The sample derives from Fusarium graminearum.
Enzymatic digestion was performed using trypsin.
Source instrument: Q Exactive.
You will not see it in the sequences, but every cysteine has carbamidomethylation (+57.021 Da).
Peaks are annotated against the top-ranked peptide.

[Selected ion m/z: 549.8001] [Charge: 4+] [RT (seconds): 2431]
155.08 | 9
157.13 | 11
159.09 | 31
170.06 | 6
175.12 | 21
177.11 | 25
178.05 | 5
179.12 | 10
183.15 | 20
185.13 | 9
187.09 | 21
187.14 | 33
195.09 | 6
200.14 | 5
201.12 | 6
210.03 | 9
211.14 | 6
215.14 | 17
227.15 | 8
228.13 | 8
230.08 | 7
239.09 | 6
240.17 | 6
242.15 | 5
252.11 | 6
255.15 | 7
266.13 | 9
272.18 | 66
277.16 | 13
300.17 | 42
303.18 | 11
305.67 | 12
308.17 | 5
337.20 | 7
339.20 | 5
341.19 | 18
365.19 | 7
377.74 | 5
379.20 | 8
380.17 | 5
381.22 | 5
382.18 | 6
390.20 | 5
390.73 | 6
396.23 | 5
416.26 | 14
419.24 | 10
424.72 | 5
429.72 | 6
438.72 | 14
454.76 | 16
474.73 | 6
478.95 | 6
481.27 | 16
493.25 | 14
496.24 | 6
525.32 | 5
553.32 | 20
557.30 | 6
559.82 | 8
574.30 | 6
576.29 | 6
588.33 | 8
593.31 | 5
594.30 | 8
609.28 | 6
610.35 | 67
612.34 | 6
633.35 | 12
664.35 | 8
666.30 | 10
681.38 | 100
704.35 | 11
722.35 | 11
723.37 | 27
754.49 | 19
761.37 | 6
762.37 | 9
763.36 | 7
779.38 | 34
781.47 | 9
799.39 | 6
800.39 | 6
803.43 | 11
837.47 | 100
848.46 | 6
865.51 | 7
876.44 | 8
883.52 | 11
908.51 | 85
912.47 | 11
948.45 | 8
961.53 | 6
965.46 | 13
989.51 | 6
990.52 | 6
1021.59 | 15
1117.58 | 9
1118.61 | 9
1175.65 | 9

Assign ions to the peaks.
{"681.38": "y6", "837.47": "y8", "908.51": "y9", "610.35": "y5", "272.18": "a2", "300.17": "b2", "159.09": "W immonium", "175.12": "y1", "553.32": "y4", "183.15": "int. PI-28", "341.19": "y6^2+", "454.76": "y9^2+", "1021.59": "y10", "416.26": "y3", "438.72": "b8-17^2+", "277.16": "y4^2+", "305.67": "y5^2+", "303.18": "y2", "157.13": "int. IA-28", "419.24": "y8^2+", "266.13": "int. HQ", "1175.65": "y12", "155.08": "int. GP", "185.13": "int. IA", "664.35": "b6", "588.33": "y12^2+", "228.13": "int. LGG", "876.44": "b8-17", "559.82": "y11^2+", "365.19": "int. LGGH", "211.14": "int. PI", "252.11": "int. GGH", "195.09": "int. GH", "390.73": "y7^2+", "557.30": "y16^3+", "593.31": "y5-17", "380.17": "int. GGHQ", "396.23": "int. QGPI", "242.15": "int. LQ", "339.20": "int. GPIA"}

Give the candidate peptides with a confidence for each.
IWLGGHQTQGPIAGVAGHLQR (prob. 0.99)

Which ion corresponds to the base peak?
m/z 681.38 is labelled y6, which refers to the last 6 residues (AGHLQR), charge 1+.

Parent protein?
Altered inheritance of mitochondria protein 32 (FUG_LOCUS89415, A0A4E9EB88, Gibberella zeae), residues 736 to 756.

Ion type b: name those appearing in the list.
b2 and b6.